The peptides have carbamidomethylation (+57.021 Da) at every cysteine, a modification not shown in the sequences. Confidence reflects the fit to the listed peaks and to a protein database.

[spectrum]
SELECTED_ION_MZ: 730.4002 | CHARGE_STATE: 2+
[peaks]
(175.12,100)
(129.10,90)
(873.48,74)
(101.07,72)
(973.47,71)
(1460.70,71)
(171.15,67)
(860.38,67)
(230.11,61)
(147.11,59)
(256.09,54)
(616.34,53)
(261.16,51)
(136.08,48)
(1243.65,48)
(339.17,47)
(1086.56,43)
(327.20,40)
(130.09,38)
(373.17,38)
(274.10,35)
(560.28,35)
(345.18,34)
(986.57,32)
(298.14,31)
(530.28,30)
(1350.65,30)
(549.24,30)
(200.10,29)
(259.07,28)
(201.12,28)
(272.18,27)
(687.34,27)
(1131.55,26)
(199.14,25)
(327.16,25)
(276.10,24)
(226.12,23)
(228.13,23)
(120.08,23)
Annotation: y1 (147.11); y2 (261.16); y6 (616.34); y9 (873.48); y10 (986.57); b2 (199.14); b3 (327.20); b11 (1086.56); y1-H2O (129.10); y1-NH3 (130.09); y12-H2O (1243.65); a2 (171.15); int. LGG (228.13); immonium Q (101.07)
First choice: VVQM(+15.99)LGSLGGQINK
Confidence in the match: 99%
Modifications: oxidation on M4
Monoisotopic mass: 1458.7864 Da
Error: -0.4 ppm
Matched intensity: 41%
From protein: DNA-dependent protein kinase catalytic subunit (PRKDC, P78527)
Position in protein: 855-868
Species: Homo sapiens

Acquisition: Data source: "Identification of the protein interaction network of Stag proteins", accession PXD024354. In terms of species, the sample is from Homo sapiens. Sample conditions: strain: HCT116 RAD21-mAID-mClover OsTIR1; material: chromatin-bound protein immunoprecipitate. Proteolytic enzyme: trypsin. Spectra were acquired on Q Exactive. Fragment m/z values are singly charged equivalents where a charge could be assigned, and as recorded otherwise.